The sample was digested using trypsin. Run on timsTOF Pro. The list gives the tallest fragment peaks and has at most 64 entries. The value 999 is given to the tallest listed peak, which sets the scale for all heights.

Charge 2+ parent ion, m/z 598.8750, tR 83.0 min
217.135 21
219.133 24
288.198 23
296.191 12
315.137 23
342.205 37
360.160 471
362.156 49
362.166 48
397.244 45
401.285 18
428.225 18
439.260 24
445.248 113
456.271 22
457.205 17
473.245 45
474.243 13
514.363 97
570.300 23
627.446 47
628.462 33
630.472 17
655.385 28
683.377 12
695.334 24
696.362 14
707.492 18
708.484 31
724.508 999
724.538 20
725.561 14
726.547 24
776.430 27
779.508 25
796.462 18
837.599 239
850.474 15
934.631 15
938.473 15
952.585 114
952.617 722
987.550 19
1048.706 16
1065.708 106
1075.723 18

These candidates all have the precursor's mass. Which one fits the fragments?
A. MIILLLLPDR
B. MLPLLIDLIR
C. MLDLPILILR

Choose C, MLDLPILILR. Number of matched b and y ions: 2 for A, 5 for B and 13 for C.

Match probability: 99%
Fragment ions:
ion	m/z
y2	288.198
y3	401.285
y4	514.363
y5	627.446
y6	724.508
y7	837.599
y8	952.617
y9	1065.708
b3	360.160
b4	473.245
b5	570.300
b6	683.377
b7	796.462
y6-NH3	707.492
a2	217.135
a4	445.248
a6	655.385